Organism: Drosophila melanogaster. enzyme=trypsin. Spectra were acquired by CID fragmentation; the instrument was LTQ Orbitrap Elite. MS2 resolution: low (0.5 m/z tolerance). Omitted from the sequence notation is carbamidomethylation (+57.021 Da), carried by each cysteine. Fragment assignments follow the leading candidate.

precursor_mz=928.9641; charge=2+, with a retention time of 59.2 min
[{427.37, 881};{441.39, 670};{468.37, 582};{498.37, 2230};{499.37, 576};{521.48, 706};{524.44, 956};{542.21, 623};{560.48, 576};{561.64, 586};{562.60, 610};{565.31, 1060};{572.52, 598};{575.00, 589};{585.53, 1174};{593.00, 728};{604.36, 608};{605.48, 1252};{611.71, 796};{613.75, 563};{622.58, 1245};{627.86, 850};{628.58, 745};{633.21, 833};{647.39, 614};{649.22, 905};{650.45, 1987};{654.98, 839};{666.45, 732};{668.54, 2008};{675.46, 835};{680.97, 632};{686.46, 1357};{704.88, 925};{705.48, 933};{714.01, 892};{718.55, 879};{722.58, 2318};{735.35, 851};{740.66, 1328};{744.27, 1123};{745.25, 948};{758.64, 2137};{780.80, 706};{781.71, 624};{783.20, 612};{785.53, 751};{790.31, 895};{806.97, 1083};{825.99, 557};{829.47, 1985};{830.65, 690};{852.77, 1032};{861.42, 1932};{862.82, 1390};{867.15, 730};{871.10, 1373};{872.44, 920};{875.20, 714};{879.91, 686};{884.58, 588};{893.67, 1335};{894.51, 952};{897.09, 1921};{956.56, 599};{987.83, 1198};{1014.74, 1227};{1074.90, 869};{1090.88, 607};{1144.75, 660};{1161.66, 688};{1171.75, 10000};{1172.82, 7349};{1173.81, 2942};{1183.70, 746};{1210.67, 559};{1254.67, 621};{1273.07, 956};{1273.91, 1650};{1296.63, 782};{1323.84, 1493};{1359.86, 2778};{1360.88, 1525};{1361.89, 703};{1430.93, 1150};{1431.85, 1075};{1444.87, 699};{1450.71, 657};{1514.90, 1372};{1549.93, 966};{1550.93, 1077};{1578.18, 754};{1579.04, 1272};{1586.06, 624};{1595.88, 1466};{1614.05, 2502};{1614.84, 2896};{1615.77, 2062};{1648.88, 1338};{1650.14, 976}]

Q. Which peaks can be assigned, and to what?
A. y9 = 987.83, y11 +PS = 1171.75, y13 +ST = 1359.86, y14 +A = 1430.93, y16 +AM[Oxidation] = 1648.88, y17^2 +H = 893.67, b4 = 427.37, b5 +A = 498.37, b6 +S = 585.53, b7 +T = 686.46, b12 = 1183.70, b13 +I = 1296.63, b14^2 +F = 722.58, b15 +A = 1514.90, y7-H2O = 785.53, b16-H2O = 1595.88, b5 isotope = 499.37, y11 isotope = 1172.82, y13 isotope = 1360.88, y14 isotope = 1431.85

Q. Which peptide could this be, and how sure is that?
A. AHAM[Oxidation]ASTPSPSEIFAVPK 99%

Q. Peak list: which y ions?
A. y9, y11, y13, y14, y16 and y17.

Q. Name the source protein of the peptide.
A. Protein timeless (tim, P49021), residues 1172 to 1189.